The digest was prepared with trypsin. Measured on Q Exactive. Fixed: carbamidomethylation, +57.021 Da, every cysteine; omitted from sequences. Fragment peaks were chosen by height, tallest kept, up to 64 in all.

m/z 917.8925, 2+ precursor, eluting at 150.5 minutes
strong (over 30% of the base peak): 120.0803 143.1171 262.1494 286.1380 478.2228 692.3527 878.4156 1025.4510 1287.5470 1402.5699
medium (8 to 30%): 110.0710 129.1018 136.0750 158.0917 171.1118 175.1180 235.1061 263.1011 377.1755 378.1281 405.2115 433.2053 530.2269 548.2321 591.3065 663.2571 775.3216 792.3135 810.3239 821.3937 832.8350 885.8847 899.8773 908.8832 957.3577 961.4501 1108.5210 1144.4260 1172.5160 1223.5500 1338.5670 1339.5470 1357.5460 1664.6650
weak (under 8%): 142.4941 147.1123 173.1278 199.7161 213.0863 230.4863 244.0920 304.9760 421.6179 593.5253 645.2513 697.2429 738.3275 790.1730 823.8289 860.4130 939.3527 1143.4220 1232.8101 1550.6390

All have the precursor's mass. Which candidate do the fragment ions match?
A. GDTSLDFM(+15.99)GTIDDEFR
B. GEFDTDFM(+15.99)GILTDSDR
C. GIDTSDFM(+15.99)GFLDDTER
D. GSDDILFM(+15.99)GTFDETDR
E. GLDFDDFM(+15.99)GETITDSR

E; GLDFDDFM(+15.99)GETITDSR.

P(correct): 99%
Peak identities: 175.1180 is y1, 262.1494 is y2, 377.1755 is y3, 478.2228 is y4, 591.3065 is y5, 692.3527 is y6, 821.3937 is y7, 878.4156 is y8, 1025.4510 is y9, 1172.5160 is y10, 1287.5470 is y11, 1402.5699 is y12, 775.3216 is y13 2+, 1664.6650 is y14, 832.8350 is y14 2+, 171.1118 is b2, 286.1380 is b3, 433.2053 is b4, 548.2321 is b5, 663.2571 is b6, 810.3239 is b7, 957.3577 is b8, 1143.4220 is b10, 1357.5460 is b12, 158.0917 is y1-NH3, 860.4130 is y8-H2O, 961.4501 is y9-CH4SO, 1108.5210 is y10-CH4SO, 1223.5500 is y11-CH4SO, 1338.5670 is y12-CH4SO, 823.8289 is y14-H2O 2+, 645.2513 is b6-H2O, 792.3135 is b7-H2O, 939.3527 is b8-H2O, 1339.5470 is b12-H2O, 143.1171 is a2, 405.2115 is a4, 885.8847 is precursor-CH4SO 2+, 908.8832 is precursor-H2O 2+, 235.1061 is internal-DF-CO, 263.1011 is internal-DF, 378.1281 is internal-DFD, 120.0803 is immonium F, 1144.4260 is b10 M+1